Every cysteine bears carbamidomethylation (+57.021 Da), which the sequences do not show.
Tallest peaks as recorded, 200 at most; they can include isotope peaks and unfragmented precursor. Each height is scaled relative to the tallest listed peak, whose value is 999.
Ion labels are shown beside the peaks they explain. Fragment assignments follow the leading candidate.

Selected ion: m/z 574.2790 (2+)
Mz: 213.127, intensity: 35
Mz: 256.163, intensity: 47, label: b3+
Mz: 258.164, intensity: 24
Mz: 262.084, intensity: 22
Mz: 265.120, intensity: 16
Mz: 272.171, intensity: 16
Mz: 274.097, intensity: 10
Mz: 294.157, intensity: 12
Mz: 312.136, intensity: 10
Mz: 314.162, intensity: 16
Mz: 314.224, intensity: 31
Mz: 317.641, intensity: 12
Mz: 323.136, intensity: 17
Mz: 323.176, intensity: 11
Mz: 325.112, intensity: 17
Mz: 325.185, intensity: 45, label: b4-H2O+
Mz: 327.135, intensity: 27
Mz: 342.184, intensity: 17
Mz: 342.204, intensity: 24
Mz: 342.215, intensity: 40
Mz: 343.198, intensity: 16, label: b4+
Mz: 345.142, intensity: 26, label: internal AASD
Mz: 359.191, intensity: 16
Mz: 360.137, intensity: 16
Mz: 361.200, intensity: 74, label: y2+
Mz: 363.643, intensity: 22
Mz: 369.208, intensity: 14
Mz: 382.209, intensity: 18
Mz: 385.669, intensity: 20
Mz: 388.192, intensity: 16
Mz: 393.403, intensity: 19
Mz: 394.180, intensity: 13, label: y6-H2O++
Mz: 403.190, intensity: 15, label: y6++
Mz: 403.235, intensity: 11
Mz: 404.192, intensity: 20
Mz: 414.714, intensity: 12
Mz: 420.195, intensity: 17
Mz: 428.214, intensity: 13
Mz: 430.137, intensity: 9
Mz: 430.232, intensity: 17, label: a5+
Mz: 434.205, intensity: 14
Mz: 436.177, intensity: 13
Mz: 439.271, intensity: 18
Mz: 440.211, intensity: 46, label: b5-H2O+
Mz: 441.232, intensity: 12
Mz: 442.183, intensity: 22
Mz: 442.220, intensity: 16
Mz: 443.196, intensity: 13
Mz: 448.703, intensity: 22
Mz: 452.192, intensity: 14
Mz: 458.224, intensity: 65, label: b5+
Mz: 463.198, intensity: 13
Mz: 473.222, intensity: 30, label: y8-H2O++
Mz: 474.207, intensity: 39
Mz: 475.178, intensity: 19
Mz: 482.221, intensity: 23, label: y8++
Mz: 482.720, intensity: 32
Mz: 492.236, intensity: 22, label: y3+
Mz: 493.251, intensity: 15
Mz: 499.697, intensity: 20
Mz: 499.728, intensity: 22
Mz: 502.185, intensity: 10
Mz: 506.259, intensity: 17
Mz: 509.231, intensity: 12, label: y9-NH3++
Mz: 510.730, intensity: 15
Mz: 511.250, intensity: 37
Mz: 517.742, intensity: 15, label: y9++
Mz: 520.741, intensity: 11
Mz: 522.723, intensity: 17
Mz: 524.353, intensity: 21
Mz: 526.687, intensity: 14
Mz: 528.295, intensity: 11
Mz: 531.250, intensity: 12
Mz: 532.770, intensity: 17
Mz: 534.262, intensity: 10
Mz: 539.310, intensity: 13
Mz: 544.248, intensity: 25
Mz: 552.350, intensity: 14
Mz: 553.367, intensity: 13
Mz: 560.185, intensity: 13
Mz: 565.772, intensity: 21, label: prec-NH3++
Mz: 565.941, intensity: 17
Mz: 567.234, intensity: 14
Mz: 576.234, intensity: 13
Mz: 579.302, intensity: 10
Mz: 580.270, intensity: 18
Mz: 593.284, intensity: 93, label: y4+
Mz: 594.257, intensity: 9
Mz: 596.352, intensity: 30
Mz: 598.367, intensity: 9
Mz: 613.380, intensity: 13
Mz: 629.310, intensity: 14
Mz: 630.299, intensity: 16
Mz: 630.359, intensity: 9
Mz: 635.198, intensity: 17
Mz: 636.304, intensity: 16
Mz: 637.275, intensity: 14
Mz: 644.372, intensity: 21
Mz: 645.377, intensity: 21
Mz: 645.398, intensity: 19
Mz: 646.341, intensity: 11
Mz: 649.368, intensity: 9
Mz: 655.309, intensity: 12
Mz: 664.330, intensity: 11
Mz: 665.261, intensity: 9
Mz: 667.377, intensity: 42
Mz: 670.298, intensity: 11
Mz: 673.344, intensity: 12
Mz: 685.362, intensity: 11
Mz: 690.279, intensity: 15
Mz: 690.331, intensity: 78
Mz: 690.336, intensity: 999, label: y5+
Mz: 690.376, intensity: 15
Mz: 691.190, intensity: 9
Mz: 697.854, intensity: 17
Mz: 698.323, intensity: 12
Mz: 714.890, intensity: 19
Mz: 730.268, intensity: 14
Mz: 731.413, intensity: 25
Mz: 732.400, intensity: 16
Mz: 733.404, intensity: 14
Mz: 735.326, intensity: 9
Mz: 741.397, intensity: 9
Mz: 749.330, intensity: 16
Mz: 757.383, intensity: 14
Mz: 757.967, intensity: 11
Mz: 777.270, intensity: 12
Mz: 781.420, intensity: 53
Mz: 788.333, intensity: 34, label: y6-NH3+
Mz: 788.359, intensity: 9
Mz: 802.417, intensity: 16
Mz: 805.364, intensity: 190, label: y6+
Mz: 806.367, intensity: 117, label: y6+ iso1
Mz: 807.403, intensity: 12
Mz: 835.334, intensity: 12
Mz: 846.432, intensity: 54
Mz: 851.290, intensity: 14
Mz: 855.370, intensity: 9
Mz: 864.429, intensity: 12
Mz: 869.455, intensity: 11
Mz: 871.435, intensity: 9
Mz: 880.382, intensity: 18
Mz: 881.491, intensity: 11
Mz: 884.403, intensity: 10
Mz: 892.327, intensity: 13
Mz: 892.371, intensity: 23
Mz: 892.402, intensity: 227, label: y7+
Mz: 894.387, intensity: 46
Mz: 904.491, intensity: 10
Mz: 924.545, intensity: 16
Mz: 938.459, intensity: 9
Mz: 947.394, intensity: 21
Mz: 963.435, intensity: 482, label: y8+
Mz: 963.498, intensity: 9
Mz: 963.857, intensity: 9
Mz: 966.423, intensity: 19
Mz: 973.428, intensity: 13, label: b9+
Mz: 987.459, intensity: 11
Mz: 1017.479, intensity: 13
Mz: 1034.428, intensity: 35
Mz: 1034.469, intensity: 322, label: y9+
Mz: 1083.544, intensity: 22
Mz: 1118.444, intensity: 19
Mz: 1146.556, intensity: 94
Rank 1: IAASDPTMWR
ID confidence: 99%
Alternatives: nothing close
PTMs: none; Molecular formula: C50H78N14O15S; Calculated monoisotopic mass: 1146.5492 Da

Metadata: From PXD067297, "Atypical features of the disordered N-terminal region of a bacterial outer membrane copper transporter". The sample material stems from Caulobacter vibrioides NA1000. Experimental condition: strain: NA1000; medium: PYE. The sample was digested using trypsin. The mass spectrometer used for acquisition was timsTOF Pro.